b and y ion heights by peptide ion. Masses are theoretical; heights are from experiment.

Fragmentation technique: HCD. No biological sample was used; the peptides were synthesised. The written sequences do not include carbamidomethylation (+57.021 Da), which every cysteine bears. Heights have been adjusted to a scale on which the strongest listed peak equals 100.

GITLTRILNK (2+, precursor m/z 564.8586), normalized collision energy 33
147.1128	31	y1
171.1128	35	b2
261.1557	34	y2
272.1605	30	b3
321.7003	3	b6²⁺
372.7400	2	y6²⁺
374.2398	10	y3
385.2445	2	b4
429.2820	12	y7²⁺
479.8058	69	y8²⁺
486.2922	2	b5
487.3239	4	y4
536.3478	5	y9²⁺
642.3933	17	b6
643.4250	13	y5
744.4727	58	y6
755.4774	18	b7
857.5567	45	y7
868.5615	33	b8
958.6044	100	y8
982.6044	26	b9

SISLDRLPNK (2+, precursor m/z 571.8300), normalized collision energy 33
147.1128	8	y1
201.1234	23	b2
261.1557	3	y2
288.1554	7	b3
358.2085	13	y3
428.2560	2	y7²⁺
471.2926	2	y4
471.7720	18	y8²⁺
528.3140	3	y9²⁺
627.3937	8	y5
672.3675	12	b6
742.4206	15	y6
785.4516	10	b7
855.5047	16	y7
942.5367	100	y8
996.5472	9	b9

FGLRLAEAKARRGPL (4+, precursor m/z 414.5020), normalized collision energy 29
434.7774	5	y8²⁺
446.6090	2	y12³⁺
484.3037	14	y13³⁺
499.2987	3	y9²⁺
503.3108	100	y14³⁺
534.8173	2	y10²⁺
591.3593	1	y11²⁺

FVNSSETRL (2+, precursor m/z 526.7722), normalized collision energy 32
132.1019	1	y1
247.1441	17	b2
361.1870	4	b3
389.2507	10	y3
518.2933	6	y4
605.3253	13	y5
692.3574	22	y6
806.4003	100	y7
905.4687	9	y8

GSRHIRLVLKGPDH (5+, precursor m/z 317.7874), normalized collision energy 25
145.0608	3	b2
151.0846	2	b3²⁺
156.0768	82	y1
184.5819	63	y3²⁺
213.0926	44	y4²⁺
219.6140	16	b4²⁺
236.4735	8	b6³⁺
271.1037	47	y2
274.1682	8	b7³⁺
276.1561	3	b5²⁺
277.1401	10	y5²⁺
307.1910	22	b8³⁺
333.6821	15	y6²⁺
344.8857	3	b9³⁺
345.5417	11	y9³⁺
354.2066	23	b6²⁺
368.1565	45	y3
383.2364	63	y10³⁺
387.5840	12	b10³⁺
406.5912	11	b11³⁺
410.7487	24	b7²⁺
425.1779	100	y4
428.9227	18	y11³⁺
438.2208	12	b4
460.2829	96	b8²⁺
516.8249	36	b9²⁺
551.3049	1	b5
553.2729	14	y5
574.3510	2	y10²⁺
666.3569	4	y6

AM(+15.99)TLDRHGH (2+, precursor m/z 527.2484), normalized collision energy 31
156.0768	72	y1
213.0982	40	y2
219.0798	32	b2
320.1275	16	b3
350.1571	12	y3
418.2121	36	y7²⁺
449.7136	12	b8²⁺
491.7298	28	y8²⁺
506.2582	28	y4
621.2852	36	y5
704.3396	8	b6
734.3693	32	y6
835.4169	100	y7
841.3985	16	b7
898.4200	36	b8

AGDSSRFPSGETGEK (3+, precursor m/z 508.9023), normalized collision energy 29
129.0659	21	b2
147.1128	9	y1
244.0928	9	b3
276.1554	2	y2
331.1248	1	b4
333.1768	6	y3
361.1668	2	b7²⁺
402.6903	6	y8²⁺
434.2245	11	y4
554.2751	6	y10²⁺
563.2672	2	y5
574.2579	4	b6
597.7911	22	y11²⁺
620.2886	10	y6
641.3071	63	y12²⁺
698.8206	67	y13²⁺
707.3206	11	y7
721.3264	6	b7
727.3313	100	y14²⁺
804.3734	9	y8
951.4418	2	y9